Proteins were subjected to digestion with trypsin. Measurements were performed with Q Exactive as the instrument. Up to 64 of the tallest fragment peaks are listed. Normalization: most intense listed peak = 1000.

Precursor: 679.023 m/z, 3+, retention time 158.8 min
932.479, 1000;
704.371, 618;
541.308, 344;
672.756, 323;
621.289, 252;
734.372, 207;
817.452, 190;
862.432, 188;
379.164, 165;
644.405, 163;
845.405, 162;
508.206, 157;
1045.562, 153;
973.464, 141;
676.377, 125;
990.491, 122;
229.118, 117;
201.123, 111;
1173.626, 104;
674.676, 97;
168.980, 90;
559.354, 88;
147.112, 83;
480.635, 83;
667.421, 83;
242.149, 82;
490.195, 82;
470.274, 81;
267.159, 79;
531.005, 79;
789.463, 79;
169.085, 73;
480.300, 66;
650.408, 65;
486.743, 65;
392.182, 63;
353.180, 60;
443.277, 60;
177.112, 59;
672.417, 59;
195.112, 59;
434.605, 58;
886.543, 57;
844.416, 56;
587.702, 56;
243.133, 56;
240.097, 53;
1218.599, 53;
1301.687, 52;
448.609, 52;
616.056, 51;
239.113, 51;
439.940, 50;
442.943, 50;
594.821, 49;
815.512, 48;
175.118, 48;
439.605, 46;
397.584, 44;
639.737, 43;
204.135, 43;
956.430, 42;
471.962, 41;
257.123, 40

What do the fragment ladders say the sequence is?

Neutral precursor mass: 2034.047 Da, from m/z 679.023 at charge 3+.

y series read C-terminus first; origin at water plus a proton (19.018):
y1 147.112: +128.094 = K
y(n) 379.164: +232.052 = unidentified residues
y(n) 508.206: +129.042 = E
y(n) 621.289: +113.083 = L/I
y(n) 734.372: +113.083 = L/I
y(n) 862.432: +128.060 = Q
y(n) 990.491: +128.059 = Q
y(n) 1218.599: +228.108 = a gap that could be D + L/I, or E + V, or M + P
Step from the final y ion to the whole peptide (MH+): 816.46 = unidentified residues

b ladder from the N-terminus, baseline proton = 1.007:
b(n) 470.274: +469.267 = unidentified residues
b(n) 541.308: +71.034 = A
b(n) 704.371: +163.063 = Y
b(n) 817.452: +113.081 = L/I
b(n) 932.479: +115.027 = D
b(n) 1045.562: +113.083 = L/I
b(n) 1173.626: +128.064 = Q
b(n) 1301.687: +128.061 = Q

From these steps alone: <gap 469.267>AYLDLQQLLE<gap 232.052>K. Leu and Ile weigh the same, so both are written L.

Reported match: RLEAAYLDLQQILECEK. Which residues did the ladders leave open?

The gap of 469.267 is RLEA, calculated 469.265.
The gap of 232.052 is CE, calculated 232.052.
Whole peptide: calculated 2034.046 Da, measured 2034.047.

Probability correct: 0.99
Annotation:
147.112 y(1)
201.123 int(LD-CO)
229.118 int(LD)
242.149 int(LQ)
243.133 int(LE)
257.123 int(QQ)
379.164 y(3)
392.182 int(YLD)
470.274 b(4)
486.743 y(8)-H2O++
490.195 y(4)-H2O
508.206 y(4)
541.308 b(5)
621.289 y(5)
676.377 a(6)
704.371 b(6)
734.372 y(6)
789.463 a(7)
817.452 b(7)
844.416 y(7)-H2O
845.405 y(7)-NH3
862.432 y(7)
932.479 b(8)
973.464 y(8)-NH3
990.491 y(8)
1045.562 b(9)
1173.626 b(10)
1218.599 y(10)
1301.687 b(11)